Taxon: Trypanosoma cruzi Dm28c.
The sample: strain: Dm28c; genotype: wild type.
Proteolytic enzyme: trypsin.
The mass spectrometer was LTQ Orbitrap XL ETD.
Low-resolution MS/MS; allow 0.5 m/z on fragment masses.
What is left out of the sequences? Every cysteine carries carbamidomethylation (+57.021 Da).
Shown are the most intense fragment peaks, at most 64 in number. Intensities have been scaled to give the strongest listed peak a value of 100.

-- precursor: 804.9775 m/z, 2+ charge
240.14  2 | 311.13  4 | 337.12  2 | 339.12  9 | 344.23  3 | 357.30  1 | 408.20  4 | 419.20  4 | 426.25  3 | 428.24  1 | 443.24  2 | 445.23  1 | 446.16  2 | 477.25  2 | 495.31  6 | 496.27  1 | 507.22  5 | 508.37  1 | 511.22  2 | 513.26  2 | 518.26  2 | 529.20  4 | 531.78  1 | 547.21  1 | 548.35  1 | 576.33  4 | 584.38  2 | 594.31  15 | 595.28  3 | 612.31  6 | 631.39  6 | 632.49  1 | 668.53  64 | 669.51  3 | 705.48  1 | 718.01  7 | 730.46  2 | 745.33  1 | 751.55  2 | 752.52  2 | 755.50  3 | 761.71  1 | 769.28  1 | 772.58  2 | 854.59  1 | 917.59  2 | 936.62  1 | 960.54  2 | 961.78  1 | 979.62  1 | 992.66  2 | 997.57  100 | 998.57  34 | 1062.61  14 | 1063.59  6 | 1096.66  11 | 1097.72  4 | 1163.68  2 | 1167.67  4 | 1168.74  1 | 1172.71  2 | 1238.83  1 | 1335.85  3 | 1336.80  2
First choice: SSVPAAVPVAVIVFPR - confident, 99%
Precursor mass error: +0.3 ppm; Intensity explained: 70%; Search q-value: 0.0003; Organism: Trypanosoma cruzi; Stretches of unproven order: P4-A5, P8-A10, I12-V13, F14-R16
Explained peaks: 419.20 [y3], 495.31 [b6-H2O], 496.27 [b6-H2O M+1], 594.31 [b7-H2O], 612.31 [b7], 631.39 [y5], 632.49 [y5 M+1], 668.53 [y13++], 718.01 [y14++], 730.46 [y6], 997.57 [y9], 998.57 [y9 M+1], 1096.66 [y10], 1097.72 [y10 M+1], 1167.67 [y11], 1168.74 [y11 M+1], 1335.85 [y13], 1336.80 [y13 M+1]